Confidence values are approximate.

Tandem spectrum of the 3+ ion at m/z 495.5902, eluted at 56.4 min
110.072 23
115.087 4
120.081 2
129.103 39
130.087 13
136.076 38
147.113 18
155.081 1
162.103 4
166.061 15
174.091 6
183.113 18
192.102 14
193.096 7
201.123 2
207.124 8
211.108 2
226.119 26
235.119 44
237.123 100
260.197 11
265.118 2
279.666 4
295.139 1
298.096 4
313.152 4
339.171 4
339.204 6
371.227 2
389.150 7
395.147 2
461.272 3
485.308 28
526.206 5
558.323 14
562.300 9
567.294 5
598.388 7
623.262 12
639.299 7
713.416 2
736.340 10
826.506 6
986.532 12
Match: TYPHC[Carbamidomethyl]LDLPQLK 99%
Modified residues: carbamidomethylation on C5
Elemental formula: C67H105N17O19S
Calculated mass: 1483.7493 Da
Intensity explained: 79%
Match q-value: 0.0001
Order not fixed by the main ion series: T1-Y2, P9-Q10
Peaks accounted for:
110.072 H immonium
129.103 y1-H2O
130.087 y1-NH3
136.076 Y immonium
147.113 y1
207.124 int(PH-CO)
226.119 int(PQ)
235.119 int(PH)
237.123 a2
260.197 y2
265.118 b2
298.096 int(HC[Carbamidomethyl])
339.204 int(LPQ)
371.227 y3-NH3
389.150 int(C[Carbamidomethyl]LD)
395.147 int(PHC[Carbamidomethyl])
485.308 y4
526.206 int(HC[Carbamidomethyl]LD)
562.300 y9(2+)
598.388 y5
623.262 int(PHC[Carbamidomethyl]LD)
713.416 y6
736.340 int(PHC[Carbamidomethyl]LDL)
826.506 y7
986.532 y8

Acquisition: The biological source of the sample is Arabidopsis thaliana. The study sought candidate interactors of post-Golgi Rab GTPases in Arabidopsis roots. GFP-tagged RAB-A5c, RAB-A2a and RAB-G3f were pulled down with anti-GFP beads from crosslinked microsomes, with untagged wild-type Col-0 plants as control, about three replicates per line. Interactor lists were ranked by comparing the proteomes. Cleaved with trypsin. MS/MS acquired on Q Exactive.